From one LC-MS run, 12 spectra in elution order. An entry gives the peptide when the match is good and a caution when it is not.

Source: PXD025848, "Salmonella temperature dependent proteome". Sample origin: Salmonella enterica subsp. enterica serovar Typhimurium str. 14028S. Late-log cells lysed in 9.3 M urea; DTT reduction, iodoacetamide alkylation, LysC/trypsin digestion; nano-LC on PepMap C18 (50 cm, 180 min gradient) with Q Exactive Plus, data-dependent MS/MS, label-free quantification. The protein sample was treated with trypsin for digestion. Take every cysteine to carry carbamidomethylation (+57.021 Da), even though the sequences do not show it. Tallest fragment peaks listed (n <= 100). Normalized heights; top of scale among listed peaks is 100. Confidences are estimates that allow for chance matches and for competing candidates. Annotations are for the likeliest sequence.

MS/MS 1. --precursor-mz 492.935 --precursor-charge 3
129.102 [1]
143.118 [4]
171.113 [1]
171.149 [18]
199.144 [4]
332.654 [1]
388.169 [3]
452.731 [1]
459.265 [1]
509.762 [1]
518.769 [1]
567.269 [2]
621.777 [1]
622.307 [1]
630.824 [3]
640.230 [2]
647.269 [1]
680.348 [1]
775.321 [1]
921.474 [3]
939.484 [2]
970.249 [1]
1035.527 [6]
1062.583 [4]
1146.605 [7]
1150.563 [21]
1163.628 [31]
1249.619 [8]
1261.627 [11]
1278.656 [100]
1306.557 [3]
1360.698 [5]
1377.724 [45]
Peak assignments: 129.102 y_1-H2O; 171.149 a_2; 199.144 b_2; 630.824 y_11-H2O 2+; 1062.583 y_9; 1146.605 y_10-NH3; 1163.628 y_10; 1261.627 y_11-NH3; 1278.656 y_11; 1360.698 y_12-NH3; 1377.724 y_12
Matches:
1) VVDTGGRVERFNK (prob. 0.90)
Mods: none
Calculated mass: 1475.7845 Da
Residues whose order the peaks leave open: G5-K13

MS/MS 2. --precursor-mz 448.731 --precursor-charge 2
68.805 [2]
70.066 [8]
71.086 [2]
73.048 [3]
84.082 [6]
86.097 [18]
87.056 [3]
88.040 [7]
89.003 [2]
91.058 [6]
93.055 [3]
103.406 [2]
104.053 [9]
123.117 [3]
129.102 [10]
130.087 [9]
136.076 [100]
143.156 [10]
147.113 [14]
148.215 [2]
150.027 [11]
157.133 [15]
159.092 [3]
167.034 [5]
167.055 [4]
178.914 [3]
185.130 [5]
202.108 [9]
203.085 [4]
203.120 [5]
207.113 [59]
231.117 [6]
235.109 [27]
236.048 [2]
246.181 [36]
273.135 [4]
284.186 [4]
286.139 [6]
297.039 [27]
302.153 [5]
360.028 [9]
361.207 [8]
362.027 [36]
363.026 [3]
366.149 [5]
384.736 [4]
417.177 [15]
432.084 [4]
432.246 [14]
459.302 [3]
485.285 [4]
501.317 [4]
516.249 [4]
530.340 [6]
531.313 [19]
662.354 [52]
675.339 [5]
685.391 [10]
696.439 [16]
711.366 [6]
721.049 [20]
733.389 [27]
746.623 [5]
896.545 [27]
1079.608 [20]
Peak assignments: 84.082 immonium K-NH3; 88.040 immonium D; 104.053 immonium M; 129.102 y_1-H2O; 130.087 y_1-NH3; 136.076 immonium Y; 147.113 y_1; 203.085 internal AM; 203.120 internal MV-CO; 207.113 a_2; 231.117 internal MV; 235.109 b_2; 246.181 y_2; 286.139 internal VAD; 302.153 internal AMV; 361.207 y_3; 366.149 b_3; 417.177 internal MVAD; 432.246 y_4; 531.313 y_5; 662.354 y_6; 733.389 y_7
Matches:
1) YAMVADVK (prob. 0.99)
Mods: none
Calculated mass: 895.4473 Da
Residues whose order the peaks leave open: none

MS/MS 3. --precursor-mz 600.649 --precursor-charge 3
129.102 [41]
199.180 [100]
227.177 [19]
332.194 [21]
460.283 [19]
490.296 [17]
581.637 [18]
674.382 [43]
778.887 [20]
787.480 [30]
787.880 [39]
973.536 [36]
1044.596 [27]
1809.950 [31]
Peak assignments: 129.102 y_1-H2O; 199.180 a_2; 227.177 b_2; 332.194 y_3; 460.283 y_4; 674.382 y_6; 787.480 y_7; 973.536 y_8; 1044.596 y_9
Matches:
1) IIGADNGDAWLDVKGQK (prob. 0.90)
Mods: none
Calculated mass: 1798.9214 Da
Residues whose order the peaks leave open: G3-D8, D12-V13, G15-K17

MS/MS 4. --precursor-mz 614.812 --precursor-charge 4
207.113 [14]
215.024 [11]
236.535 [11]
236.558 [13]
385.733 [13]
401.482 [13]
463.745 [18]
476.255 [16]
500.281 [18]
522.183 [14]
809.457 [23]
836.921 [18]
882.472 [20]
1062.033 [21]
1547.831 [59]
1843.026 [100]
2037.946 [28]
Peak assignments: 476.255 y_8 2+; 882.472 y_15 2+; 1062.033 y_19 2+; 1547.831 y_13
Matches:
1) LGYSGNTTDPKEIEAAYEELKK (prob. 0.60)

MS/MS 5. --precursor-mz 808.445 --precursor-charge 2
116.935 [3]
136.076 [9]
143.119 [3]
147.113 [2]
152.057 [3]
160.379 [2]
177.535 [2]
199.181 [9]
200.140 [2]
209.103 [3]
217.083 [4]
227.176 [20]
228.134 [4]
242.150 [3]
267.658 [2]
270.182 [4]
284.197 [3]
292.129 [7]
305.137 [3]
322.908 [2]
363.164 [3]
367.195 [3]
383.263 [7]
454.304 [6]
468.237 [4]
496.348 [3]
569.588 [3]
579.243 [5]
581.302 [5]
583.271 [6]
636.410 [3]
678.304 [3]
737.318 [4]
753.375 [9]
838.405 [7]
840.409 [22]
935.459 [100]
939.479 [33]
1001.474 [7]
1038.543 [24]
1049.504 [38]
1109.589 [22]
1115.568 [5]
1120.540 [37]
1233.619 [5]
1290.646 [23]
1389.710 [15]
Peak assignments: 136.076 immonium Y; 199.181 a_2; 227.176 b_2; 242.150 internal GLA; 270.182 internal IVG; 383.263 b_4; 468.237 y_9 2+; 496.348 b_5; 581.302 y_5; 838.405 y_8; 935.459 y_9; 1049.504 y_10; 1120.540 y_11; 1233.619 y_12; 1290.646 y_13; 1389.710 y_14
Matches:
1) LIVGLANPGAEYAATR (prob. 0.99)
Mods: none
Calculated mass: 1614.8730 Da
Residues whose order the peaks leave open: G9-E11, Y12-R16
Probable second peptide in the scan: TDYQAVVSGISEGYK/2 at m/z 808.90, with 147.113 y_1; 217.083 b_2; 367.195 y_3; 579.243 b_5; 583.271 y_5; 753.375 y_7; 840.409 y_8; 939.479 y_9; 1038.543 y_10; 1109.589 y_11

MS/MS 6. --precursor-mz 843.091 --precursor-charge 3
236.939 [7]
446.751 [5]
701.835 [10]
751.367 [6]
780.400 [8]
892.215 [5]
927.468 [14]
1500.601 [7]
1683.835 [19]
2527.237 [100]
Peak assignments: 701.835 b_12 2+; 751.367 b_13 2+; 780.400 y_6; 927.468 y_7
Matches:
1) DFKPTRELNADDVVFSFDRQK (prob. 0.60)

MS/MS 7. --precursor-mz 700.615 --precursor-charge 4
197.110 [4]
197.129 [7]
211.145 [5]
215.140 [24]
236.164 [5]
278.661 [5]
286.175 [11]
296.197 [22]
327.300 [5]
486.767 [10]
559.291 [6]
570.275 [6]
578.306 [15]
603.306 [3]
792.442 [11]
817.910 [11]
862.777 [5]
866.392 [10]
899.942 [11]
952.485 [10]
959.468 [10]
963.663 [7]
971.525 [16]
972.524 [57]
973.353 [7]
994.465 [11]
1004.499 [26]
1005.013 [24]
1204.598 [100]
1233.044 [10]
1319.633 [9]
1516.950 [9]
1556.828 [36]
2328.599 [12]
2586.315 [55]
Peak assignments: 197.129 b_2-H2O; 215.140 b_2; 286.175 b_3; 792.442 b_8; 817.910 y_14 2+; 866.392 y_7; 994.465 y_8; 1004.499 y_17 2+; 1204.598 y_10; 1319.633 y_11
Matches:
1) TLAAVAHQPLYTTLDPLQSMSREEK (prob. 0.90)
Mods: none
Calculated mass: 2798.4273 Da
Residues whose order the peaks leave open: T1-L2, A4-Q8, P9-Y11, T12-L14, P16-L17, S19-K25

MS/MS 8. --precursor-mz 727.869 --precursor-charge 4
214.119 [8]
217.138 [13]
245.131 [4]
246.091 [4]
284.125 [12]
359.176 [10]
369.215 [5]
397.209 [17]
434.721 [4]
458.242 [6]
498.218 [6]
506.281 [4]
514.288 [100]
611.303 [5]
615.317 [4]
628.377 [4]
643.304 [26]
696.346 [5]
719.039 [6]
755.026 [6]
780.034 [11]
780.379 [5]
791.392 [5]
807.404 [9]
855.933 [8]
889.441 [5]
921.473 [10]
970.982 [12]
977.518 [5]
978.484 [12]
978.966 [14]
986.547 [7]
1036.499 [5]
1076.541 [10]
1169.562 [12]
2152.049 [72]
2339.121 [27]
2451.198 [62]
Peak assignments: 214.119 internal NV; 217.138 a_2; 245.131 b_2; 246.091 internal MN; 284.125 internal GEP; 359.176 b_3; 397.209 internal LGEP; 458.242 b_4; 780.034 y_20 3+; 791.392 y_13 2+; 978.484 y_16 2+; 1076.541 y_18 2+; 1169.562 y_20 2+; 2152.049 y_18; 2451.198 y_21
Matches:
1) IMNVLGEPVDMKGEIGEEERWAIHR (prob. 0.90)
Mods: none
Calculated mass: 2907.4371 Da
Residues whose order the peaks leave open: I1-M2, G6-E7, P8-V9, D10-K12, G13-R25

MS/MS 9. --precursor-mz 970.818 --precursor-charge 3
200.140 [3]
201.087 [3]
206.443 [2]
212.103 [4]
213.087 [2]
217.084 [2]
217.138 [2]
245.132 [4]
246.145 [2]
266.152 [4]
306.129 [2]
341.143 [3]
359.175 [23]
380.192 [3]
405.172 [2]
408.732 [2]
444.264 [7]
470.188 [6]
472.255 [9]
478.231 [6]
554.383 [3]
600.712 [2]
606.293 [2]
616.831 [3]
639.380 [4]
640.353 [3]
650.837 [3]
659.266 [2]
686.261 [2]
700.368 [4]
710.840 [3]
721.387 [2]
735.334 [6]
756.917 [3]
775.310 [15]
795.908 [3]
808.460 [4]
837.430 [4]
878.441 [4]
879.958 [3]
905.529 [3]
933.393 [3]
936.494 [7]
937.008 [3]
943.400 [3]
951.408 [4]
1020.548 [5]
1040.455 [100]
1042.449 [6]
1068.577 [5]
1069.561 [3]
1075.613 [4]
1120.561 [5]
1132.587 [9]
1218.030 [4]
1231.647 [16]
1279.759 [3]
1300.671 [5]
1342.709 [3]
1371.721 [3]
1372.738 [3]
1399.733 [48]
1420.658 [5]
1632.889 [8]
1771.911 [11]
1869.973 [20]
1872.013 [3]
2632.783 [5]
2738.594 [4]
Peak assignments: 201.087 y_2-H2O; 217.138 a_2; 245.132 b_2; 266.152 internal PAP; 306.129 y_3; 341.143 internal PDQ; 359.175 b_3; 380.192 internal PAPN; 444.264 a_4; 470.188 internal PDQE; 472.255 b_4; 478.231 internal PPAPD; 606.293 internal PPAPDQ; 640.353 b_6; 686.261 internal PDQESE; 775.310 y_7; 943.400 y_9; 1040.455 y_10; 1068.577 b_21 2+; 1771.911 b_17
Matches:
1) LMNLPAPNPDAPREGVVVPPAPDQESEA (prob. 0.90)
Mods: none
Calculated mass: 2909.4229 Da
Residues whose order the peaks leave open: L1-M2, P5-A6, P7-V17, P20-A21, P22-E25, S26-A28

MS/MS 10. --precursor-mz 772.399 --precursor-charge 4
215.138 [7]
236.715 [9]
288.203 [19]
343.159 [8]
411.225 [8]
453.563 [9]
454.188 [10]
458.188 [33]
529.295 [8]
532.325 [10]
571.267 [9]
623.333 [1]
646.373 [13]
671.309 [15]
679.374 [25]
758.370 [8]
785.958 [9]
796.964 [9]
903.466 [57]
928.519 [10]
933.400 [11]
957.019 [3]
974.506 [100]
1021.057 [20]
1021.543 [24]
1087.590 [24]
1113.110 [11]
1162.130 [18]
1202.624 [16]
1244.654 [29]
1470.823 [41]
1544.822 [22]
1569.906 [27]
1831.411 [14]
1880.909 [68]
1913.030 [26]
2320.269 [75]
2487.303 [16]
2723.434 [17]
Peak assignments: 679.374 y_13 2+; 933.400 b_10; 1021.057 y_20 2+; 1113.110 y_22 2+; 1244.654 y_12; 1470.823 y_14; 1569.906 y_15
Matches:
1) GFSGEDATPALEGADVVLISAGVARKPGMDR (prob. 0.60)
Probable second peptide in the scan: DLNDLAEQNMILR/2 at m/z 772.89, with 288.203 y_2; 458.188 b_4; 646.373 y_5; 974.506 y_8; 1087.590 y_9; 1202.624 y_10

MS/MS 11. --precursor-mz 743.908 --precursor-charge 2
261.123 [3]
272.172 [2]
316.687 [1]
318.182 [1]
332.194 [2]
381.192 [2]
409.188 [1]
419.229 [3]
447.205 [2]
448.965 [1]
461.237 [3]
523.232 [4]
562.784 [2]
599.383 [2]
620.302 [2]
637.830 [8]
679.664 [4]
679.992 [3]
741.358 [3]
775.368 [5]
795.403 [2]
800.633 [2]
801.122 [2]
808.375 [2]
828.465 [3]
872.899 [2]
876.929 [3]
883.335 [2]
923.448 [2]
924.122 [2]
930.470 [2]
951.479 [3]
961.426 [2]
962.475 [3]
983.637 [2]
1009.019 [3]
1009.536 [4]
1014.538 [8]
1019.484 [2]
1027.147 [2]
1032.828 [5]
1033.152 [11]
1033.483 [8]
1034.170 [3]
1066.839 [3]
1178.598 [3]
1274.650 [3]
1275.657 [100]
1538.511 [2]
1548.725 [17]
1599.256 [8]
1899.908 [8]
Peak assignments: 272.172 y_2; 599.383 y_5; 637.830 y_10 2+; 828.465 y_7; 1014.538 y_8; 1274.650 y_10
Matches:
1) VIPYWNDTILPR (prob. 0.90)
Mods: none
Calculated mass: 1485.7980 Da
Residues whose order the peaks leave open: V1-I2, P3-Y4, N6-D7, T8-L10, P11-R12
Probable second peptide in the scan: GFGFITPDDGSKDVFVHFSAIQNDGYKSLDEGQK/5 at m/z 744.56, with 332.194 y_3; 409.188 b_4; 461.237 y_4; 1899.908 y_17

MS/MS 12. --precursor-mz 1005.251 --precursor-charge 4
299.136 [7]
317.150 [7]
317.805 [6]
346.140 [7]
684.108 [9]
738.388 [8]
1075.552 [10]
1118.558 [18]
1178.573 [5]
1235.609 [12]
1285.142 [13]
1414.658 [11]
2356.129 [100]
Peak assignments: 299.136 b_3-H2O; 317.150 b_3; 738.388 y_6; 1178.573 y_22 2+; 2356.129 y_22
Matches:
1) STQFTTPVVTEMQVIPVAGHDSMLMNLSGAHAPFFTR (prob. 0.60)